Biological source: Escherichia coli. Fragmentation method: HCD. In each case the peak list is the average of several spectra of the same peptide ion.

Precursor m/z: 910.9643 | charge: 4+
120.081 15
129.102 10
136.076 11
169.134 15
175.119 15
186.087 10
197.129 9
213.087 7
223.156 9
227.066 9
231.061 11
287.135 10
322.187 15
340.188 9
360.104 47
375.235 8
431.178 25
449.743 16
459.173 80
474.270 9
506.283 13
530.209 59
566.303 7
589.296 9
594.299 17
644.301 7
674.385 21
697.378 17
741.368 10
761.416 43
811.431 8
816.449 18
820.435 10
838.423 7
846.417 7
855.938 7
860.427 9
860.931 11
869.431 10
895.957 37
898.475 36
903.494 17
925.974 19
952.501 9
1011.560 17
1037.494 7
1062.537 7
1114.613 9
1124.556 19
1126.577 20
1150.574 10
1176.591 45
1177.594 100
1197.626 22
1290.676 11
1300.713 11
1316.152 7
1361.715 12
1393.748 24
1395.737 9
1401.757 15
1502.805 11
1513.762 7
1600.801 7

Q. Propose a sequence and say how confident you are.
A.
1. GQSALHFSSGSLDLLSHLPDGQPVADIHSGLESLR (confidence 0.99)

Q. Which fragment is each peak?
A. 120.081 = imm(F), 169.134 = internal-PV-CO, 175.119 = y1, 186.087 = b2, 197.129 = internal-PV, 213.087 = internal-PD, 287.135 = internal-QSA, 322.187 = internal-ALH, 375.235 = y3, 449.743 = y8++, 506.283 = y9++, 566.303 = a6, 594.299 = b6, 644.301 = b13++, 674.385 = y6, 697.378 = y13++, 741.368 = b7, 761.416 = y7, 838.423 = y16-H2O++, 860.427 = b17-H2O++, 860.931 = b17-H2O++ 13C, 869.431 = b17++, 895.957 = y17++, 898.475 = y8, 925.974 = b18++, 952.501 = y18++, 1011.560 = y9, 1124.556 = b22++, 1126.577 = y10, 1197.626 = y11, 1393.748 = y13, 1513.762 = b15, 1600.801 = b16

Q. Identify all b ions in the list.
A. b2, b6, b7, b13, b15, b16, b17, b18 and b22.

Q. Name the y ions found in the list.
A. y1, y3, y6, y7, y8, y9, y10, y11, y13, y17 and y18.